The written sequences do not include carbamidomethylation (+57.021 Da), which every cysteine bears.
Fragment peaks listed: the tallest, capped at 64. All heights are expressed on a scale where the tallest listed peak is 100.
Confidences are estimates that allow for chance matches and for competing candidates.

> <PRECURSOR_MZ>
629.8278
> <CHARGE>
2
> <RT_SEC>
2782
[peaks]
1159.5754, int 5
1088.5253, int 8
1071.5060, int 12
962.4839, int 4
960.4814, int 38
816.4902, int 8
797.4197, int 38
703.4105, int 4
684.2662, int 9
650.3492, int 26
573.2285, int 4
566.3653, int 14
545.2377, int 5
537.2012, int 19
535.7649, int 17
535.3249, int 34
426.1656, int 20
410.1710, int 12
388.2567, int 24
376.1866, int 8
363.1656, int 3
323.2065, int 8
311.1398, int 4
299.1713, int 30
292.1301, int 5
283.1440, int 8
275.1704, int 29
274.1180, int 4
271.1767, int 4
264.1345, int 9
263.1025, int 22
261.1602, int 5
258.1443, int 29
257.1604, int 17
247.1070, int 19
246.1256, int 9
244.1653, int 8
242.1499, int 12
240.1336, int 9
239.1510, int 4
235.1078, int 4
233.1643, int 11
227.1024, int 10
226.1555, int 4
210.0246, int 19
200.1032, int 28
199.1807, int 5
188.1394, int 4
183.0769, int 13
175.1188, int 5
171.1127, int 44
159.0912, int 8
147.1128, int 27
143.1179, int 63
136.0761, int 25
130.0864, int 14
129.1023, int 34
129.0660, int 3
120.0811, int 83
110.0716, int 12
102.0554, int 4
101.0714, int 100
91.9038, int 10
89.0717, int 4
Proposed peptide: VAQYFDFLQK, 0.99
Formula: C61H87N13O16
Monoisotopic mass: 1257.6394 Da
Explained intensity: 78%
Backbone bonds with an ion: 9 of 9
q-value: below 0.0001
Neutral mass: 1257.641 Da
Stretches of unproven order: none
Annotated peaks:
* 101.0714 = immonium Q
* 120.0811 = immonium F
* 129.1023 = y(1)-H2O
* 130.0864 = y(1)-NH3
* 136.0761 = immonium Y
* 143.1179 = a(2)
* 147.1128 = y(1)
* 171.1127 = b(2)
* 200.1032 = internal AQ
* 233.1643 = internal FL-CO
* 235.1078 = internal FD-CO
* 242.1499 = internal LQ
* 257.1604 = y(2)-H2O
* 258.1443 = y(2)-NH3
* 261.1602 = internal FL
* 263.1025 = internal FD
* 264.1345 = internal QY-CO
* 271.1767 = a(3)
* 275.1704 = y(2)
* 283.1440 = internal YF-CO
* 292.1301 = internal QY
* 299.1713 = b(3)
* 311.1398 = internal YF
* 363.1656 = internal AQY
* 376.1866 = internal DFL
* 388.2567 = y(3)
* 410.1710 = internal FDF
* 426.1656 = internal YFD
* 535.3249 = y(4)
* 535.7649 = y(8)-H2O++
* 650.3492 = y(5)
* 797.4197 = y(6)
* 960.4814 = y(7)
* 1071.5060 = y(8)-NH3
* 1159.5754 = y(9)

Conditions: Protease for the digest: trypsin. Precursors were fragmented using HCD; instrument: Q Exactive HF.